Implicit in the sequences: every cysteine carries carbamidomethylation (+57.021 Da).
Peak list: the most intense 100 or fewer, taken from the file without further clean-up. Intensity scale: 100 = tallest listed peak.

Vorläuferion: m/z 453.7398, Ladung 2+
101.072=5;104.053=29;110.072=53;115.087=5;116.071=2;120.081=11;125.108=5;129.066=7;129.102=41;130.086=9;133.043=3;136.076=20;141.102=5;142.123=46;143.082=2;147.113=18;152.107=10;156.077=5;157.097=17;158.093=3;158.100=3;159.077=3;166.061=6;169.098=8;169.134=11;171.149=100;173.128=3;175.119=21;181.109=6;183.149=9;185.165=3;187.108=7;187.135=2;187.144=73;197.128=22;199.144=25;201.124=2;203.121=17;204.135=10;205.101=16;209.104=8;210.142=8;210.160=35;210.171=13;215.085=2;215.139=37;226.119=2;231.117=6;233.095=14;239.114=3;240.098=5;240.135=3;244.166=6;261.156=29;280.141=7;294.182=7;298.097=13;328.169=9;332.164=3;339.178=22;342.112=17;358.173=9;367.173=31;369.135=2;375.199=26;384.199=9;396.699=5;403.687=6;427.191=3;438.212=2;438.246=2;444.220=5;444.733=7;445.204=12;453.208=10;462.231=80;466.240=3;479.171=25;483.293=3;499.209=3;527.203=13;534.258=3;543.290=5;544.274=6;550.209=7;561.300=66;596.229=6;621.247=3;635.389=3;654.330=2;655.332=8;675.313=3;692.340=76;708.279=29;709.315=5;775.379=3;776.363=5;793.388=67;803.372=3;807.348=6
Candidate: ITMVSNGGK
Certainty: confident, 99%
Other possibilities: nothing close
PTMs: none
Chemical formula: C37H67N11O13S
Precursor mass error: +1.1 ppm
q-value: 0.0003
Stretches of unproven order: none
Peak labels: 147.113 = y1; 204.135 = y2; 261.156 = y3; 375.199 = y4; 462.231 = y5; 561.300 = y6; 692.340 = y7; 793.388 = y8; 215.139 = b2; 129.102 = y1-H2O; 130.086 = y1-NH3; 187.108 = y2-NH3; 358.173 = y4-NH3; 444.220 = y5-H2O; 445.204 = y5-NH3; 543.290 = y6-H2O; 544.274 = y6-NH3; 675.313 = y7-NH3; 775.379 = y8-H2O; 776.363 = y8-NH3; 197.128 = b2-H2O; 328.169 = b3-H2O; 187.144 = a2; 444.733 = parent-H2O 2+; 203.121 = int(MV-CO); 205.101 = int(TM-CO); 215.085 = int(TM-H2O); 231.117 = int(MV); 233.095 = int(TM); 332.164 = int(TMV); 104.053 = imm(M)

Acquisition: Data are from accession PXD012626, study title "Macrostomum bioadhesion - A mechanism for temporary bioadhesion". The sample was sourced from Macrostomum lignano. Experimental condition: strain: DV1; material: tail tissue; extract: deglycosylated. Protein digestion was performed with trypsin. Data were collected with HCD fragmentation on Q Exactive.